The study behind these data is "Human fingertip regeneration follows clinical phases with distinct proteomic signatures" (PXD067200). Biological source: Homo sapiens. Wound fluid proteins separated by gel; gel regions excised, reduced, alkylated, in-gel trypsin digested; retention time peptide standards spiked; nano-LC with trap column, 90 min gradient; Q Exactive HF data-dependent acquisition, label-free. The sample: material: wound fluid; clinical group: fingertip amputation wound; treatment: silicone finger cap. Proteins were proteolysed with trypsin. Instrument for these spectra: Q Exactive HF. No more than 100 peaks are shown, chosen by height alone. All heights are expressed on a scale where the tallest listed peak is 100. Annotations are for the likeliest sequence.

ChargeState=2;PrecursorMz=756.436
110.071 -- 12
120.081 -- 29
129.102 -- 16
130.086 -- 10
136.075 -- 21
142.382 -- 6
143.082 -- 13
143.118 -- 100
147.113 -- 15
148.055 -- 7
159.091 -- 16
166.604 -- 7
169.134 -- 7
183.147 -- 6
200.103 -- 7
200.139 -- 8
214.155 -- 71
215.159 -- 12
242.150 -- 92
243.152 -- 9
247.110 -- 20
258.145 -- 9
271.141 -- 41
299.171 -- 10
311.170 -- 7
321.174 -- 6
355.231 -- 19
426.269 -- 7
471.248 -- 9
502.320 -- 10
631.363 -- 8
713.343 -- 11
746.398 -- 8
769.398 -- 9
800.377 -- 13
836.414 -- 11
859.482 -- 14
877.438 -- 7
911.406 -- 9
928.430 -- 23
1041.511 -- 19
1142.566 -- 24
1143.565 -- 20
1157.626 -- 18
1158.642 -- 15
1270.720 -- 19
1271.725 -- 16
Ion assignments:
129.102 y1-H2O
130.086 y1-NH3
143.118 a1
147.113 y1
214.155 a2
215.159 a2 isotope
242.150 b2
243.152 b2 isotope
258.145 y2-H2O
299.171 internal IAN
355.231 b3
426.269 b4
502.320 y4
631.363 y5
746.398 y6
859.482 y7
1157.626 y10
1270.720 y11
1271.725 y11 isotope
Best match: (cam)-IAIANIIDEIIEK [70%] / another sequence or form [30%]
Precursor neutral mass: 1510.857 Da